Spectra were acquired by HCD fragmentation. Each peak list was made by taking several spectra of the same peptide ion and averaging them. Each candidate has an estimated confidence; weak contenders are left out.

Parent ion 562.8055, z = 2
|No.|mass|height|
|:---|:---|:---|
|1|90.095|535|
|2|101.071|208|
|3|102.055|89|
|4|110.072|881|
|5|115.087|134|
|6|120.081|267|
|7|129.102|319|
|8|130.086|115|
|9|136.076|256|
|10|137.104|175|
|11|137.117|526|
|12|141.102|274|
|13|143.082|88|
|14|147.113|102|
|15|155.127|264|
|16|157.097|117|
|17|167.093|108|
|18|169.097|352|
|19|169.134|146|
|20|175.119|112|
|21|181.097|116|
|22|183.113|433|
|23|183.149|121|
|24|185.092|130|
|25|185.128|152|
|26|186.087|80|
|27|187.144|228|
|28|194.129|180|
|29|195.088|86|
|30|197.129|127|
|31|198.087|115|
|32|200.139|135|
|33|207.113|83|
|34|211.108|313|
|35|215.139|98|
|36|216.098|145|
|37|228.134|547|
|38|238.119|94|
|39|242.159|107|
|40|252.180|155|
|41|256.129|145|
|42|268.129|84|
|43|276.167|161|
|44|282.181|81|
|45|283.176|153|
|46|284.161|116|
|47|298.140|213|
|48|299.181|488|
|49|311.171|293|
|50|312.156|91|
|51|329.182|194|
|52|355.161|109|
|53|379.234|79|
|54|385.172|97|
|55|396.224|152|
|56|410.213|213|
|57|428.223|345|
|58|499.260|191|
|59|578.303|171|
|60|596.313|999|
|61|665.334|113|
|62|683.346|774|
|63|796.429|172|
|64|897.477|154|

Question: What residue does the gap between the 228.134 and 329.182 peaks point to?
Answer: Spacing 101.048 -> threonine (T), residue mass 101.048.

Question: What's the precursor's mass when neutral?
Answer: First m/z − 1.00728, then × 2: 1123.596 Da.

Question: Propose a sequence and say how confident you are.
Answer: LNTLSPAEGSK[+8.0142], probability 99%

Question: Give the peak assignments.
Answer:
596.313  y6
683.346  y7
228.134  b2
137.117  y1-18
299.181  y3
428.223  y4
211.108  b2-17
311.171  b3-18
155.127  y1
410.213  y4-18
298.140  internal PAE
329.182  b3
499.260  y5
796.429  y8
578.303  y6-18
897.477  y9
256.129  internal SPA
200.139  a2
665.334  y7-18
355.161  internal PAEG
242.159  y2
385.172  internal SPAE
238.119  internal SPA-18
312.156  b3-17
102.055  immonium E

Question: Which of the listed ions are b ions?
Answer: b2 and b3.